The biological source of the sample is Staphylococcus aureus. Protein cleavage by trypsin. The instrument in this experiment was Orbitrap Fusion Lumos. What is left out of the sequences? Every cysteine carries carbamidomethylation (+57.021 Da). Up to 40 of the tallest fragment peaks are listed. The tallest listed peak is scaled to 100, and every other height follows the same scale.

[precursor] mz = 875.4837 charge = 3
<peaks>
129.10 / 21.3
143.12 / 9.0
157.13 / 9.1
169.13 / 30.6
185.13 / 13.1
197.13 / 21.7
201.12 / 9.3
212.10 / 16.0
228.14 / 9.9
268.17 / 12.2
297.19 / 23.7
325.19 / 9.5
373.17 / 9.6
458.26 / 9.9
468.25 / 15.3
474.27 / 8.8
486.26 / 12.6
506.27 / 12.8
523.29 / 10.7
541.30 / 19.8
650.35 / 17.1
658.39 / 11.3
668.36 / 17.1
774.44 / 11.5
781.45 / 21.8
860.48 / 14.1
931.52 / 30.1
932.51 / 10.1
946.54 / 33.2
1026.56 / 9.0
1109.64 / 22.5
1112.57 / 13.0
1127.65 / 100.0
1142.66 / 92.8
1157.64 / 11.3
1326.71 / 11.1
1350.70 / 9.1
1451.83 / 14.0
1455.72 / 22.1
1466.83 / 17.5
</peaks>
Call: GIDSLLSIVQM[+15.9949]PGGIPVATTAIGAAGAK [medium] / GLDSLLSIVQM[+15.9949]PGGIPVATTAIGAAGAK [very low]
Annotated peaks (top candidate): 474.27 -> y6; 658.39 -> y8; 860.48 -> y10; 931.52 -> y11; 1127.65 -> y13; 1451.83 -> y17; 373.17 -> b4; 486.26 -> b5; 129.10 -> y1-H2O; 201.12 -> y2-NH3; 1109.64 -> y13-H2O; 468.25 -> b5-H2O; 668.36 -> b7-H2O; 781.45 -> b8-H2O; 143.12 -> a2; 458.26 -> a5; 212.10 -> int(PGG); 228.14 -> int(GGI); 268.17 -> int(GIP); 325.19 -> int(PGGI); 541.30 -> int(PVATTA)